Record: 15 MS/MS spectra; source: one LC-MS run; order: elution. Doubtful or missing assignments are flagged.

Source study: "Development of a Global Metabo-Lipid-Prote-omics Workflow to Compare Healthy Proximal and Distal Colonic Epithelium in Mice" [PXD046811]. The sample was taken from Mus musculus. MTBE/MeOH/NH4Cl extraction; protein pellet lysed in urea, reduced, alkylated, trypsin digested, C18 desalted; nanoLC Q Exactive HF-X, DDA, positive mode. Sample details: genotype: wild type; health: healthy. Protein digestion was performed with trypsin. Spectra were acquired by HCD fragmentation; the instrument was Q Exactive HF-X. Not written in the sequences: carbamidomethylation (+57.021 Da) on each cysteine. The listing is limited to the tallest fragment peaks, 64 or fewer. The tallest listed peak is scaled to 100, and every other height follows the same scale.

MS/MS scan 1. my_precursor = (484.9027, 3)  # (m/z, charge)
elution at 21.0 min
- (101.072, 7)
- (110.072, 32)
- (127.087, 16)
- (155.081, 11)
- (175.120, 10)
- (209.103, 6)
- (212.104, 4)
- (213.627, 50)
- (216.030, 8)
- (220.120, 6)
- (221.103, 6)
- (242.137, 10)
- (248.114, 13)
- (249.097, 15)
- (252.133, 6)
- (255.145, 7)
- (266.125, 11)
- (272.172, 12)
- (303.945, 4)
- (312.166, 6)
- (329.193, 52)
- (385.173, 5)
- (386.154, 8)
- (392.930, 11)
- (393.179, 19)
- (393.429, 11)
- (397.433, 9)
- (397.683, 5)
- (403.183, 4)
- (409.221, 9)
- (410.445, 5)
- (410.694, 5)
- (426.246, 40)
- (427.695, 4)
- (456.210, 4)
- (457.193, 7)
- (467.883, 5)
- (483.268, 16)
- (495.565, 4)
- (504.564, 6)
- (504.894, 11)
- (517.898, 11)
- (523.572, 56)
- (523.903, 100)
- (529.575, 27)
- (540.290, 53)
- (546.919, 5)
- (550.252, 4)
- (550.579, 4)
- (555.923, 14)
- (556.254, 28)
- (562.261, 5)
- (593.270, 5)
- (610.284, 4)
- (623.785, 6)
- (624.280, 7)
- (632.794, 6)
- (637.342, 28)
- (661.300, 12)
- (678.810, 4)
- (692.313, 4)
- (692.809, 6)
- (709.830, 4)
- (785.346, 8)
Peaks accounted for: 456.210 y8++ | 556.254 y10++
Interpretation: KNVEAMSGM[+15.9949]EGRK [25%] or KNVEAM[+15.9949]SGMEGRK [25%] or something unlisted [50%]

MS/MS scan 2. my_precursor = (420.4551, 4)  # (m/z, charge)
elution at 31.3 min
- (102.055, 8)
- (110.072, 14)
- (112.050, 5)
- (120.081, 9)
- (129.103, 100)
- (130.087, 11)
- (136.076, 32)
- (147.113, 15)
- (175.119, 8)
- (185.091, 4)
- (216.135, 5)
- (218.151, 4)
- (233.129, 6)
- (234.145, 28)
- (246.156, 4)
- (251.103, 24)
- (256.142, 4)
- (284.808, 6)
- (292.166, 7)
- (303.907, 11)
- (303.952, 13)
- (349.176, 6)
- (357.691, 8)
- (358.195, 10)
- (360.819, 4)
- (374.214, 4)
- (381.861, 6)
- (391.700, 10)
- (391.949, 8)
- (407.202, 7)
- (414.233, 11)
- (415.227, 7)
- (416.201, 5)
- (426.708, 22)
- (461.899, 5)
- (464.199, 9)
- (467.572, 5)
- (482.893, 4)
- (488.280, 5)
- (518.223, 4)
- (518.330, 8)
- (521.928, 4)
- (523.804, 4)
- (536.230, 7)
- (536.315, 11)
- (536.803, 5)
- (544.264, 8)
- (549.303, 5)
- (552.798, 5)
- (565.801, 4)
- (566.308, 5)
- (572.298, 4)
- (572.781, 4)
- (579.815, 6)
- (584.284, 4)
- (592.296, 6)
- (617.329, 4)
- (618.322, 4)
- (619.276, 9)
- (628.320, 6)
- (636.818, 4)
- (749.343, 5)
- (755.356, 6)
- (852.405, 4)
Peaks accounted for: 147.113 y1 | 234.145 y2 | 349.176 y3 | 464.199 y4 | 592.296 y5 | 755.356 y6 | 852.405 y7 | 426.708 y7++ | 284.808 y7+++ | 572.298 y9++ | 381.861 y9+++ | 636.818 y10++ | 467.572 y11+++ | 521.928 y12+++ | 391.700 y12++++ | 536.230 b4 | 544.264 b8++ | 129.103 y1-H2O | 130.087 y1-NH3 | 216.135 y2-H2O | 518.223 b4-H2O | 251.103 a2 | 416.201 precursor-NH3++++ | 549.303 internal KEYK | 619.276 internal PYKDD | 102.055 Imm-E | 136.076 Imm-Y | 391.949 y12++++ iso1
Interpretation: DYKEYKPYKDDSK [99%]

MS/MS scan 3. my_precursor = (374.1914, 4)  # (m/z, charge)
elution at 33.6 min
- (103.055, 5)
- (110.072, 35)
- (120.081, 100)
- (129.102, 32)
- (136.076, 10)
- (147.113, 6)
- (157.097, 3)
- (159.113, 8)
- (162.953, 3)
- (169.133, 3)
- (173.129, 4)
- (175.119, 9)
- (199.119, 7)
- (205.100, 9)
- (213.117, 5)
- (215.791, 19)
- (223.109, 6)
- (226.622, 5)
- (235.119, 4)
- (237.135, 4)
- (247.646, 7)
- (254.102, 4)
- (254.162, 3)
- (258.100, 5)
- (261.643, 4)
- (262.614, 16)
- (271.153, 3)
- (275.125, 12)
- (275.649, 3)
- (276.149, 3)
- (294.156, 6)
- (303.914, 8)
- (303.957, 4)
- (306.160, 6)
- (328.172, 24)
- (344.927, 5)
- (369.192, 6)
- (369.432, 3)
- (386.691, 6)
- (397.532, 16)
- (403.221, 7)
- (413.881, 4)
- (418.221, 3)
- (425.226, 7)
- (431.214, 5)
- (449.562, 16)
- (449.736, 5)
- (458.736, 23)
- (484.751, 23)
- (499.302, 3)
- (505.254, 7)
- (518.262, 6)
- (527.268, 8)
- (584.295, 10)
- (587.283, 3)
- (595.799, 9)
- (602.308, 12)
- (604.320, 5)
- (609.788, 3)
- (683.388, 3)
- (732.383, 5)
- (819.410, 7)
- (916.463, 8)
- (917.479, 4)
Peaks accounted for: 147.113 y1 | 604.320 y4 | 732.383 y5 | 819.410 y6 | 916.463 y7 | 458.736 y7++ | 306.160 y7+++ | 527.268 y8++ | 595.799 y9++ | 397.532 y9+++ | 449.562 y11+++ | 205.100 b2 | 129.102 y1-H2O | 294.156 y4-NH3++ | 449.736 y7-H2O++ | 518.262 y8-H2O++ | 157.097 internal GV | 235.119 internal HP | 237.135 internal VH | 275.125 internal HH | 431.214 internal GVHH | 110.072 Imm-H | 120.081 Imm-F
Interpretation: FGVHHPSQDRWK [99%]

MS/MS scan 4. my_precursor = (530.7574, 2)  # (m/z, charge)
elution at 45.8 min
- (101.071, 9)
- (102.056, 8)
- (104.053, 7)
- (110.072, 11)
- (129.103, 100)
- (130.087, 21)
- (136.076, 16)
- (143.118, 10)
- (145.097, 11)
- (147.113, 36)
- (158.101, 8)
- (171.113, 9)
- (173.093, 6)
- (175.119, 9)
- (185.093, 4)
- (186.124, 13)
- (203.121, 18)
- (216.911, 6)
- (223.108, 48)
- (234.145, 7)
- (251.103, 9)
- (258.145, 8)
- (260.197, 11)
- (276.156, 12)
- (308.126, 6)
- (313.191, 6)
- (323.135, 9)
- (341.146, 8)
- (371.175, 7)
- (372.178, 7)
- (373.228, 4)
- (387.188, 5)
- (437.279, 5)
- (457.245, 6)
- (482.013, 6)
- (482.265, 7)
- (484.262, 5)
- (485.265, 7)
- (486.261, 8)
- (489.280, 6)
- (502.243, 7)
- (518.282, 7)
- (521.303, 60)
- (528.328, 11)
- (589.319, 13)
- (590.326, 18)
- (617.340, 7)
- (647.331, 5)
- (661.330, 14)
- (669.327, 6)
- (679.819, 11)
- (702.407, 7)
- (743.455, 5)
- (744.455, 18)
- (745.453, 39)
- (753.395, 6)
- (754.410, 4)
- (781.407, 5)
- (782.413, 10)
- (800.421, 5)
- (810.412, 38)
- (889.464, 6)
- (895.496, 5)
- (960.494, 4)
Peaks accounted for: 175.119 y1 | 489.280 y4 | 590.326 y5 | 753.395 y6 | 810.412 y7 | 251.103 b2 | 308.126 b3 | 223.108 a2 | 136.076 Imm-Y
Interpretation: SYGYTINSR [99%]

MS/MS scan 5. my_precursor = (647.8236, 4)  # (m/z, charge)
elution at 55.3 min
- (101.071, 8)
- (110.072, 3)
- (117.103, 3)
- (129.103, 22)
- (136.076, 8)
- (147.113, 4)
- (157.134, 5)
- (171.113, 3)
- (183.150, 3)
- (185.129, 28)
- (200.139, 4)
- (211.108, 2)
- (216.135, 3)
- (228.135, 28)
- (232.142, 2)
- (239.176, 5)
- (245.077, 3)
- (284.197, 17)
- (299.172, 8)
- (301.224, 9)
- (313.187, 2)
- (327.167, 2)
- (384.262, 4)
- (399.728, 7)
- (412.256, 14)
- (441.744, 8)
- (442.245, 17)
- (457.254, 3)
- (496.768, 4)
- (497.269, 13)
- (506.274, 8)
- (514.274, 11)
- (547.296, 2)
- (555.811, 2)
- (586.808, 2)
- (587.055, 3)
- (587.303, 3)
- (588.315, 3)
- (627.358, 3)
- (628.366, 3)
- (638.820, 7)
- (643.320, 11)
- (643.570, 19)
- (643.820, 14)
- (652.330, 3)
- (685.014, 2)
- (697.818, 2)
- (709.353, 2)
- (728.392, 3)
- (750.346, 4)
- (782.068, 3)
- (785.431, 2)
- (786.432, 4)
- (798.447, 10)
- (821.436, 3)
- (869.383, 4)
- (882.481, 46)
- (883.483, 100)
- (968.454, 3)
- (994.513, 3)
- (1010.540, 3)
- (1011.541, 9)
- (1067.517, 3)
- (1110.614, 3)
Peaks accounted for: 147.113 y1 | 588.315 y5 | 798.447 y7 | 399.728 y7++ | 685.014 y17+++ | 782.068 y19+++ | 586.808 y19++++ | 245.077 b2 | 129.103 y1-H2O | 442.245 y4-H2O | 697.818 b11-H2O++ | 643.320 precursor-H2O++++ | 643.570 precursor-NH3++++ | 101.071 Imm-Q | 136.076 Imm-Y | 587.055 y19++++ iso1 | 587.303 y19++++ iso2 | 643.820 precursor-NH3++++ iso1
Interpretation: EDYKVRVDEYDYSKPIQGQQK [90%]
Probably co-isolated: QVVVCGYGEVGK, charge 2, m/z 647.83; its peaks: 228.135 b2 | 652.330 y6 | 709.353 y7 | 869.383 y8 | 968.454 y9 | 1067.517 y10

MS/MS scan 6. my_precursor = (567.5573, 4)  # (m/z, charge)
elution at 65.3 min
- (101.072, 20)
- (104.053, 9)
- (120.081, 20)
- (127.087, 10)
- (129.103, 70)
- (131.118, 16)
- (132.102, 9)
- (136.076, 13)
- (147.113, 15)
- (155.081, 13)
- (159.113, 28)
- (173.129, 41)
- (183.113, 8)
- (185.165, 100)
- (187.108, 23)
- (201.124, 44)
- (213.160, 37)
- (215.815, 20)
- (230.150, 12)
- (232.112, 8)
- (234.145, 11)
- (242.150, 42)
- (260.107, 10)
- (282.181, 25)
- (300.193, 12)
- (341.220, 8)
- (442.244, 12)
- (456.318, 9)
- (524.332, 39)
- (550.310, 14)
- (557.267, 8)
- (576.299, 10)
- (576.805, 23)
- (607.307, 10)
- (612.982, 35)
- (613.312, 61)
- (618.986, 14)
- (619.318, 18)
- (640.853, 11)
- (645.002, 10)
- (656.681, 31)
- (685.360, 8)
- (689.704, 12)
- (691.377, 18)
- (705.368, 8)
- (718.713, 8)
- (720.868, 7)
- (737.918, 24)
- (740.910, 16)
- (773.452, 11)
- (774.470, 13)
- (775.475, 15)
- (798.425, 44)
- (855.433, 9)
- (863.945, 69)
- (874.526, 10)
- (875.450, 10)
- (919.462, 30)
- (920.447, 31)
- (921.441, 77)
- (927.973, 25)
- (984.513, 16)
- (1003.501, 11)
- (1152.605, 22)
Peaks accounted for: 147.113 y1 | 234.145 y2 | 442.244 y4 | 557.267 y5 | 685.360 y6 | 1152.605 y10 | 576.805 y10++ | 640.853 y11++ | 691.377 y12++ | 740.910 y13++ | 798.425 y14++ | 863.945 y15++ | 576.299 y15+++ | 927.973 y16++ | 618.986 y16+++ | 984.513 y17++ | 656.681 y17+++ | 689.704 y18+++ | 718.713 y19+++ | 201.124 b2 | 300.193 b3 | 129.103 y1-H2O | 855.433 y15-NH3++ | 919.462 y16-NH3++ | 183.113 b2-H2O | 282.181 b3-H2O | 173.129 a2 | 341.220 internal VLQ | 101.072 Imm-Q | 104.053 Imm-M | 619.318 y16+++ iso1
Interpretation: LSVLQMDVTKPEQIKDAHSK [99%]

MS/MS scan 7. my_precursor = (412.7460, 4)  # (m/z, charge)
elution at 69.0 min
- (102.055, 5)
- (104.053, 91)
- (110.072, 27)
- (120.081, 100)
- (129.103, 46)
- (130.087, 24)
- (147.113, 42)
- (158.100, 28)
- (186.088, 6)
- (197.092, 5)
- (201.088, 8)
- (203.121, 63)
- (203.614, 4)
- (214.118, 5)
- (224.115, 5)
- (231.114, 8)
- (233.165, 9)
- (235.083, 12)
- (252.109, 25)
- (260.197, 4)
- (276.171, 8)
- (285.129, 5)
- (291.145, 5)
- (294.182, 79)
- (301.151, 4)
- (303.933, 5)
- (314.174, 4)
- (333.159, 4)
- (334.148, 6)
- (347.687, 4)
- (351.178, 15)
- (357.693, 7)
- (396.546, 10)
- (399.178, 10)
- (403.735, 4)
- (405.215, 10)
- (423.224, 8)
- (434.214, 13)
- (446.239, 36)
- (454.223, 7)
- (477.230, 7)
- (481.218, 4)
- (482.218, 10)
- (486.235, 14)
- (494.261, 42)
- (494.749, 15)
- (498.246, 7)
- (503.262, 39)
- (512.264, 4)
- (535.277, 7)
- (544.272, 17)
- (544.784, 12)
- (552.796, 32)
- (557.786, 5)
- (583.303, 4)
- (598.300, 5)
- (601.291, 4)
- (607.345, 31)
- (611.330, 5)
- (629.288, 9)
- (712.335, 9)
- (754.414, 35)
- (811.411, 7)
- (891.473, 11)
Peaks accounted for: 147.113 y1 | 260.197 y2 | 129.103 b2++ | 403.735 b7++ | 130.087 y1-NH3 | 405.215 internal FSLG | 120.081 Imm-F
Interpretation: KKPFAFSLGQGQVIK [90%]
Probably co-isolated: MVNHFIAEFK, charge 3, m/z 412.55; its peaks: 231.114 b2 | 294.182 y2 | 423.224 y3 | 482.218 b4 | 494.261 y4 | 607.345 y5 | 629.288 b5 | 754.414 y6 | 891.473 y7

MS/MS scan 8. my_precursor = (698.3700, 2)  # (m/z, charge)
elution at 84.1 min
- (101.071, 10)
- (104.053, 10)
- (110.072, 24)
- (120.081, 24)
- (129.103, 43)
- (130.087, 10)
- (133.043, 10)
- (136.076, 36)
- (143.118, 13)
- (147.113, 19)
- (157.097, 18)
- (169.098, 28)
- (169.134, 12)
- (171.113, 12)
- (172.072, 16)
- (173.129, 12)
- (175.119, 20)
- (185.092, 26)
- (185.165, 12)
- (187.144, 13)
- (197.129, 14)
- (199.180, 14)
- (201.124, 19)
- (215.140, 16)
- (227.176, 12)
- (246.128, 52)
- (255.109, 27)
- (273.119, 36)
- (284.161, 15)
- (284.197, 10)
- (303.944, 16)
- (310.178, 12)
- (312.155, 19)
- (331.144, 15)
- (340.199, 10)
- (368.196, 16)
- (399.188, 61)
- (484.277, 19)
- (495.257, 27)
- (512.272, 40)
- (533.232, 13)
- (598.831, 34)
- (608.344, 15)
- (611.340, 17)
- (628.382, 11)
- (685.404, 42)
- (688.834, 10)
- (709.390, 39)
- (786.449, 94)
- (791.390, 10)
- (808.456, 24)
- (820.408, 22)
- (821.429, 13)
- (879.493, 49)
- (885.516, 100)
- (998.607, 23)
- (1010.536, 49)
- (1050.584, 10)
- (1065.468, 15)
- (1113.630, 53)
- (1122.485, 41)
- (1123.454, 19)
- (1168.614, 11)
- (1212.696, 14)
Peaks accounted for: 147.113 y1 | 310.178 y2 | 495.257 y4 | 608.344 y5 | 709.390 y6 | 808.456 y7 | 879.493 y8 | 1010.536 y9 | 172.072 b2 | 273.119 b3 | 129.103 y1-H2O | 130.087 y1-NH3 | 255.109 b3-H2O | 368.196 b4-H2O | 101.071 Imm-Q | 104.053 Imm-M | 136.076 Imm-Y
Interpretation: GNTLMAVTLGQYK [99%]

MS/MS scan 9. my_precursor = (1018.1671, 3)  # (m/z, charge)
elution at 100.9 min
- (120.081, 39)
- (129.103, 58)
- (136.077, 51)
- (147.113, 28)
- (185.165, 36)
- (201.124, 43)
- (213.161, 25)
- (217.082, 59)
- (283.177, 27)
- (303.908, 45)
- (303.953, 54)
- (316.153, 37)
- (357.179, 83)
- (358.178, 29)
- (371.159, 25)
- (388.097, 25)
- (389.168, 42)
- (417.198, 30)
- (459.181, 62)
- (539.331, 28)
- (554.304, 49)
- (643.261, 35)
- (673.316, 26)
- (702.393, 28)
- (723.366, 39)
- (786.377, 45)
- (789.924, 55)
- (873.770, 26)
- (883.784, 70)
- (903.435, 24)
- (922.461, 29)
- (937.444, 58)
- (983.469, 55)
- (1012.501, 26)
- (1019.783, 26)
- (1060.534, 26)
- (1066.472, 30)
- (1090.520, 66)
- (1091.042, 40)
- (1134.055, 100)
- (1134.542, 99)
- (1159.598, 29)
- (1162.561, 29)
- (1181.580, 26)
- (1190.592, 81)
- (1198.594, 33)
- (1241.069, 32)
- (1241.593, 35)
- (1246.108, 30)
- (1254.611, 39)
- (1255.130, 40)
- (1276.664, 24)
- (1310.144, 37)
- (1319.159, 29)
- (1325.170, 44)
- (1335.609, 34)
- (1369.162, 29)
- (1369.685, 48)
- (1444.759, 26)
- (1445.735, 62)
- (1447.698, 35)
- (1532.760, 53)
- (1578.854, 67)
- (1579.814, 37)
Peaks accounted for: 147.113 y1 | 554.304 y5 | 903.435 y8 | 1162.561 y11 | 1447.698 y14 | 983.469 y18++ | 1090.520 y20++ | 1134.055 y21++ | 1190.592 y22++ | 1254.611 y23++ | 1369.162 y25++ | 217.082 b2 | 316.153 b3 | 417.198 b4 | 673.316 b6 | 129.103 y1-H2O | 1181.580 y22-H2O++ | 1246.108 y23-NH3++ | 1310.144 y24-NH3++ | 937.444 b17-NH3++ | 1241.069 b23-H2O++ | 1241.593 b23-NH3++ | 1319.159 b25-H2O++ | 1012.501 precursor-NH3+++ | 357.179 internal LGDA | 120.081 Imm-F | 136.077 Imm-Y
Interpretation: TDVTQQLSTLFQDKLGDASTYADGVHNK [90%]

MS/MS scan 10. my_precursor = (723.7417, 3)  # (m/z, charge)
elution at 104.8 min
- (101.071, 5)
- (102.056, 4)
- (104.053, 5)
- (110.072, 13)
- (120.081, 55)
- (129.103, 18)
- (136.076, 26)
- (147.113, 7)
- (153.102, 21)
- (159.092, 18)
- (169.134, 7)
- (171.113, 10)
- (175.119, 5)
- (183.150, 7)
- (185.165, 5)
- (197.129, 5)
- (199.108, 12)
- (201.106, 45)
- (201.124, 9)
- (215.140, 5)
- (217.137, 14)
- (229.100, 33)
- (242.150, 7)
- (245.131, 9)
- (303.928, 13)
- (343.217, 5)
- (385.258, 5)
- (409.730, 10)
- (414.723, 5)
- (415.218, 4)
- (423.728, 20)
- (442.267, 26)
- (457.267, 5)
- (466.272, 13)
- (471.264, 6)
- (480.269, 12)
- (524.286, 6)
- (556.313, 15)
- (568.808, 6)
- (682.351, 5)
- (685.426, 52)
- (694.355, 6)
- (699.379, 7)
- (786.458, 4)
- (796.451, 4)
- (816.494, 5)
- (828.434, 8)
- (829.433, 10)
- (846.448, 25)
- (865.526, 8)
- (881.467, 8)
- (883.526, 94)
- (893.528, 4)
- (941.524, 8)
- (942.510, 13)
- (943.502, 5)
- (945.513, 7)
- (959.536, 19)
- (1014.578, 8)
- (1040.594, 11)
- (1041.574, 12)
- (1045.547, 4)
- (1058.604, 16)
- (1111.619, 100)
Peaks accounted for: 147.113 y1 | 685.426 y7 | 343.217 y7++ | 883.526 y9 | 442.267 y9++ | 1111.619 y11 | 556.313 y11++ | 699.379 b7 | 846.448 b8 | 423.728 b8++ | 959.536 b9 | 480.269 b9++ | 1058.604 b10 | 129.103 y1-H2O | 201.124 y4-NH3++ | 524.286 b5-NH3 | 682.351 b7-NH3 | 828.434 b8-H2O | 414.723 b8-H2O++ | 415.218 b8-NH3++ | 941.524 b9-H2O | 942.510 b9-NH3 | 471.264 b9-H2O++ | 1040.594 b10-H2O | 1041.574 b10-NH3 | 101.071 a1 | 169.134 internal VP-CO | 171.113 internal GI | 197.129 internal VP | 199.108 internal PT | 201.106 internal PM-CO | 215.140 internal LT | 229.100 internal PM | 104.053 Imm-M | 120.081 Imm-F
Interpretation: QNKGISAFLVPMPTPGLTLGK [90%]

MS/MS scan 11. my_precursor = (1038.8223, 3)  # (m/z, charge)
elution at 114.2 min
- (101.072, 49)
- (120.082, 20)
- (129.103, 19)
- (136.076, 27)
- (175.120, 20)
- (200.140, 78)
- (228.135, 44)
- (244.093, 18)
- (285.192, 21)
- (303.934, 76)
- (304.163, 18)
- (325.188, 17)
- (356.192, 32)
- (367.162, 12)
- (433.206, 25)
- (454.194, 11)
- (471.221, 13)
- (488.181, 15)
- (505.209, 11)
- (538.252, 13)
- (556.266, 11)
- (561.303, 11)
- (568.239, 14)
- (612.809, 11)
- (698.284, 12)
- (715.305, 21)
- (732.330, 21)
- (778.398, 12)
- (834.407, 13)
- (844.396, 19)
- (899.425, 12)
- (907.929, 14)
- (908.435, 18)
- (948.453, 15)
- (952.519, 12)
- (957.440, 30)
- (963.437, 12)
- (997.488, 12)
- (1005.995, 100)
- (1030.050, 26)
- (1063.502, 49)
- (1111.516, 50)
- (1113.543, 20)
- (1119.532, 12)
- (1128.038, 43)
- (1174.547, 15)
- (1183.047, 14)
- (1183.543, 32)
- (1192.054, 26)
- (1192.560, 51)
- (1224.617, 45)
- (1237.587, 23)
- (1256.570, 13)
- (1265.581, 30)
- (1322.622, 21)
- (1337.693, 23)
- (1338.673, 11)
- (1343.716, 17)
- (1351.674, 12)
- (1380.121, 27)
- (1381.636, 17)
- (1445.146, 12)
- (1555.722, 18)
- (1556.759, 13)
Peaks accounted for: 175.120 y1 | 304.163 y2 | 433.206 y3 | 561.303 y4 | 834.407 y6 | 948.453 y7 | 1111.516 y8 | 556.266 y8++ | 1224.617 y9 | 612.809 y9++ | 1337.693 y10 | 778.398 y12++ | 907.929 y14++ | 1005.995 y16++ | 1063.502 y17++ | 1128.038 y18++ | 1192.054 y19++ | 1265.581 y20++ | 1322.622 y21++ | 1380.121 y22++ | 228.135 b2 | 356.192 b3 | 471.221 b4 | 732.330 b6 | 899.425 y14-NH3++ | 997.488 y16-NH3++ | 1119.532 y18-NH3++ | 1183.047 y19-H2O++ | 1183.543 y19-NH3++ | 1256.570 y20-H2O++ | 454.194 b4-NH3 | 568.239 b5-NH3 | 715.305 b6-NH3 | 200.140 a2 | 244.093 internal QD | 325.188 internal PVQ | 505.209 internal QDNF | 101.072 Imm-Q | 120.082 Imm-F | 136.076 Imm-Y | 908.435 y14++ iso1 | 1192.560 y19++ iso1
Interpretation: NLQDNFQEDPVQMSMIIYNCLKEER [99%]

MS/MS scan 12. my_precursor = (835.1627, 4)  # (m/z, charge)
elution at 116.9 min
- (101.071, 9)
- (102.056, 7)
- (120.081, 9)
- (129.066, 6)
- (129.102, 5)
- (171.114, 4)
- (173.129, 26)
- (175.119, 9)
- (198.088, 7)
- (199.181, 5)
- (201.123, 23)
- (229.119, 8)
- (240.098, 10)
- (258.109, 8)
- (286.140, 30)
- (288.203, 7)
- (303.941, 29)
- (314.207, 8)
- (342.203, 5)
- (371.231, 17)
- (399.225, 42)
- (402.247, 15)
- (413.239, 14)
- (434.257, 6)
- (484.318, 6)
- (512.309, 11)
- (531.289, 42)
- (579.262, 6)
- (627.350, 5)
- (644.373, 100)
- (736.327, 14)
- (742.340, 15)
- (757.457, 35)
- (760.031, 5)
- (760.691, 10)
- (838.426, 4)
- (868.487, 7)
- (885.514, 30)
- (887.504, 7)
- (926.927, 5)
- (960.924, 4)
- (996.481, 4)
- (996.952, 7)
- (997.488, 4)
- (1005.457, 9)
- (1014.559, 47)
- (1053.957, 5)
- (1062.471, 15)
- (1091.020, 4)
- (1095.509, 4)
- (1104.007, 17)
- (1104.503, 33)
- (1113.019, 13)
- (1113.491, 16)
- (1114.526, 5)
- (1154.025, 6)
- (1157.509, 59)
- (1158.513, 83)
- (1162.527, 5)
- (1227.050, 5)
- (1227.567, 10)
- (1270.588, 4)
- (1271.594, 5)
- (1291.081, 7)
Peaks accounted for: 175.119 y1 | 288.203 y2 | 402.247 y3 | 531.289 y4 | 644.373 y5 | 757.457 y6 | 885.514 y7 | 1014.559 y8 | 201.123 b2 | 314.207 b3 | 1005.457 b17++ | 1062.471 b18++ | 742.340 b19+++ | 1162.527 b20++ | 1227.050 b21++ | 1291.081 b22++ | 627.350 y5-NH3 | 868.487 y7-NH3 | 434.257 y7-H2O++ | 960.924 b16-H2O++ | 996.952 b17-NH3++ | 1053.957 b18-NH3++ | 1104.007 b19-H2O++ | 1104.503 b19-NH3++ | 1154.025 b20-NH3++ | 173.129 a2 | 229.119 internal VE | 240.098 internal EQ-H2O | 258.109 internal EQ | 101.071 Imm-Q | 102.056 Imm-E | 120.081 Imm-F
Interpretation: SIIFEEHMDKINSCFSANTVEQIIENLR [90%]

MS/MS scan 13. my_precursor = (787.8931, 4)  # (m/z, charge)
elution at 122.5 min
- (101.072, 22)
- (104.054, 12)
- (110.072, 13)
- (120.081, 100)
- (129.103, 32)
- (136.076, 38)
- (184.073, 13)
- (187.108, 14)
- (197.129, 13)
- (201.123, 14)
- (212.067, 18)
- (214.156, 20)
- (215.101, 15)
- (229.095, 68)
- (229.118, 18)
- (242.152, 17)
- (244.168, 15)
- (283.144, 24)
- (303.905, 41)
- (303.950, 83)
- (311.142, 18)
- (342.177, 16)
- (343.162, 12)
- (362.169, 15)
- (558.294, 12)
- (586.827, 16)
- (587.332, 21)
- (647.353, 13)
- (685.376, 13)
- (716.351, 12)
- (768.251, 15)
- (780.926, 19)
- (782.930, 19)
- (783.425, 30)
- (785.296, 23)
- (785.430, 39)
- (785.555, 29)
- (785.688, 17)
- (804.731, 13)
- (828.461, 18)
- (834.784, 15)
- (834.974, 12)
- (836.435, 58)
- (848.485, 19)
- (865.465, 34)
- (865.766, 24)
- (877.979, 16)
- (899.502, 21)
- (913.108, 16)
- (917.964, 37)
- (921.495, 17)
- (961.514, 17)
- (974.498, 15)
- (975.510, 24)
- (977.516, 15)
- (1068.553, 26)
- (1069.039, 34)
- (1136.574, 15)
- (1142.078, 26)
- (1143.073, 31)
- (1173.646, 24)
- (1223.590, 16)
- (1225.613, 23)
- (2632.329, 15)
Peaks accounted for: 283.144 y4++ | 836.435 y14++ | 917.964 y15++ | 974.498 y16++ | 1068.553 y18++ | 1223.590 y20++ | 229.095 b2 | 342.177 b3 | 1142.078 b19++ | 212.067 b2-NH3 | 343.162 internal NID | 104.054 Imm-M | 110.072 Imm-H | 120.081 Imm-F | 136.076 Imm-Y
Interpretation: NNIDVFYFSTLYPLHVLFVEDGKM[+15.9949]DR [90%]

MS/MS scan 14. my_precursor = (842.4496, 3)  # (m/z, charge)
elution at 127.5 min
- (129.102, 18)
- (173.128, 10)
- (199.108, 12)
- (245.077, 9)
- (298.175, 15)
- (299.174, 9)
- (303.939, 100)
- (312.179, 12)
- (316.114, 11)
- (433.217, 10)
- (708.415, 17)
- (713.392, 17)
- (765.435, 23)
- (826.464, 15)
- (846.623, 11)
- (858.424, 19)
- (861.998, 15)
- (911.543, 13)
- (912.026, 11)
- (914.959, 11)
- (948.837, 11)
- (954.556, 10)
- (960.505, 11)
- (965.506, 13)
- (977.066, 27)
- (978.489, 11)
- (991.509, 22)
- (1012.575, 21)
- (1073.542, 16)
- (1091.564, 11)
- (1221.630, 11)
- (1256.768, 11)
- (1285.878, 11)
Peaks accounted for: 713.392 y6 | 826.464 y7 | 954.556 y8 | 861.998 y16++ | 911.543 y17++ | 977.066 y18++ | 1012.575 y19++ | 316.114 internal DEA
Interpretation: GEDEAAMVESVGLALVKLPDVLNR [90%]

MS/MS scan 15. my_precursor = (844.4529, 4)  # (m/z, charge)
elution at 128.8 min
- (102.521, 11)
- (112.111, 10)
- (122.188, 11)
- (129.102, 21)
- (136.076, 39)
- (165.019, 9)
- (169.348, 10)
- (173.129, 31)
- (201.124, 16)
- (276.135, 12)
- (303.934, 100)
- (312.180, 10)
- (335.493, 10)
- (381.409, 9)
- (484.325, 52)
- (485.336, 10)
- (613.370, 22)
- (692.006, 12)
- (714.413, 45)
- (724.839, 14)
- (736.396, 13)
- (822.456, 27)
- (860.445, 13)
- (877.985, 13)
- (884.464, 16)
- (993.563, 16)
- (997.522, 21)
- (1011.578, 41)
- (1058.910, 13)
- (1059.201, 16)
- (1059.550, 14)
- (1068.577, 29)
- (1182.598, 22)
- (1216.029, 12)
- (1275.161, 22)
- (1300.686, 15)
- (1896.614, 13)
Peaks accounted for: 484.325 y4 | 613.370 y5 | 714.413 y6 | 1011.578 y9 | 822.456 y14++ | 1058.910 y27+++ | 201.124 b2 | 884.464 b8 | 1068.577 b10 | 1182.598 b20++ | 993.563 y9-H2O | 877.985 y15-NH3++ | 173.129 a2 | 276.135 internal QF | 136.076 Imm-Y
Interpretation: SLSLFHAQLAYCIVQFLEKDPSLTEPVIR [90%]